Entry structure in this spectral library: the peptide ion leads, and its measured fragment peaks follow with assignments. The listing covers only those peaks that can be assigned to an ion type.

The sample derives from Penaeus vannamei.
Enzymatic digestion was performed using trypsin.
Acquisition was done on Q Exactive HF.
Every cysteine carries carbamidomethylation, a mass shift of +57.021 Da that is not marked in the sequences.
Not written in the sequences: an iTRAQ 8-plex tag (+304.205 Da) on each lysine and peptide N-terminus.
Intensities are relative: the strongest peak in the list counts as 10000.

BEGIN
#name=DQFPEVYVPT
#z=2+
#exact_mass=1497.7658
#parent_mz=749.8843
# m/z (Th);relative abundance;assignment
101.071;774;Q immonium
102.055;1049;y1-H2O
136.076;10000;Y immonium
199.108;840;y2-H2O
217.118;6328;y2
420.238;2078;b1
667.373;883;a3
695.365;2478;b3
921.461;1720;b5
1020.527;1903;b6
1183.595;1177;b7
END
Match confidence: 0.99

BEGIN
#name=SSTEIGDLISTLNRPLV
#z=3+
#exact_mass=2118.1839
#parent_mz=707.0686
# m/z (Th);relative abundance;assignment
102.055;467;E immonium
183.149;782;PL-CO internal
187.144;520;TL-CO internal
201.122;575;IS internal
211.143;1242;PL internal
215.138;423;TL internal
271.150;448;NR internal
286.140;1469;IGD internal
328.220;1229;y3
384.236;438;LNR internal
392.242;740;b1
461.266;485;b2-H2O
479.275;641;b2
484.325;895;y4
580.320;624;b3
598.368;2837;y5
681.369;458;a4
709.363;5454;b4
711.458;1782;y6
812.498;2234;y7
822.448;1670;b5
879.469;677;b6
896.496;594;b14++
899.530;7720;y8
994.495;10000;b7
1012.621;1906;y9
1079.583;463;a8
1107.579;2910;b8
END
Match confidence: 0.99

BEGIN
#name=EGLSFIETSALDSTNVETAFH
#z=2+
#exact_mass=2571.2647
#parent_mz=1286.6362
# m/z (Th);relative abundance;assignment
110.072;3337;H immonium
156.077;10000;y1
186.123;235;NV-CO internal
214.118;308;NV internal
229.118;222;LD internal
285.134;1125;y2-H2O
303.145;3801;y2
305.209;425;intact tag
374.181;1407;y3
406.257;253;a1
434.253;3311;b1
475.230;1693;y4
491.275;1490;b2
576.364;1042;a3
586.261;514;y5-H2O
604.270;850;y5
604.361;1881;b3
673.382;532;b4-H2O
691.391;1333;b4
703.339;388;y6
810.465;502;a5
817.384;391;y7
820.451;756;b5-H2O
838.460;1708;b5
951.544;1820;b6
1005.463;624;y9
1080.587;1401;b7
1120.490;281;y10
1163.628;255;b8-H2O
1181.633;551;b8
1250.653;303;b9-H2O
1268.661;418;b9
1278.135;333;parent-NH3++
1321.694;446;b10-H2O
1339.702;554;b10
1452.789;521;b11
1492.698;227;y14
1567.812;662;b12
END
Match confidence: 0.99